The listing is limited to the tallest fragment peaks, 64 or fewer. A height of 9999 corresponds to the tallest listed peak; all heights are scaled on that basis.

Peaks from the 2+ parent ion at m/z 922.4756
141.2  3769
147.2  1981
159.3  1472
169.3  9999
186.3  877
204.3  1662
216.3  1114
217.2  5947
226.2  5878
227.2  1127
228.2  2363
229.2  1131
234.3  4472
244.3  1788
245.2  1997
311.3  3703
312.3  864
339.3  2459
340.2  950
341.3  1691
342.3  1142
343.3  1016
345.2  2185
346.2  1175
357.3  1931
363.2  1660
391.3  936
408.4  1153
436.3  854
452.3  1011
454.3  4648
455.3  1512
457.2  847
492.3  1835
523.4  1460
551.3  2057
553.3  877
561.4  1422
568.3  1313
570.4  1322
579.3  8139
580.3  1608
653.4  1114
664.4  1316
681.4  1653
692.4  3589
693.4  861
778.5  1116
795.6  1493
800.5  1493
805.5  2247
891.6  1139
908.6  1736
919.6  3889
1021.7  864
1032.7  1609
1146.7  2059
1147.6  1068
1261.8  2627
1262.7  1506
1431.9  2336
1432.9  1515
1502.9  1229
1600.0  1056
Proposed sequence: LMPAGLDNLNLISEESK (prob. 99%)
Modified residues: none | Chemical formula: C79H134N20O28S | Calculated monoisotopic mass: 1842.9397 Da | Mass error: -1.7 ppm | Matched intensity: 51% | Bond coverage: 14 of 16 | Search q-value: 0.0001 | Taxon: Apis mellifera | Stretches of unproven order: L1-M2, G5-L6
Identified fragments: y1+ at 147.2, y2-H2O+ at 216.3, a2+ at 217.2, y2+ at 234.3, b2+ at 245.2, b3+ at 342.3, y3-H2O+ at 345.2, y3+ at 363.2, b5-H2O+ at 452.3, y4+ at 492.3, y5-H2O+ at 561.4, y5+ at 579.3, y5+ M+1 at 580.3, b7-NH3+ at 681.4, y6+ at 692.4, y6+ M+1 at 693.4, b8-NH3+ at 795.6, y15++ at 800.5, y7+ at 805.5, b9-NH3+ at 908.6, y8+ at 919.6, b10-H2O+ at 1021.7, y9+ at 1032.7, y10+ at 1146.7, y10+ M+1 at 1147.6, y11+ at 1261.8, y11+ M+1 at 1262.7, y13+ at 1431.9, y13+ M+1 at 1432.9, y14+ at 1502.9, y15+ at 1600.0

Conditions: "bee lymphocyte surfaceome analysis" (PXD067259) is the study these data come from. The sample derives from Apis mellifera. The sample: material: hemocytes; extract: cell-surface tryptic shaving peptides. The digestion used trypsin. Acquisition details: instrument Orbitrap Exploris 240, fragmentation HCD. MS2 resolution: low (0.5 m/z tolerance).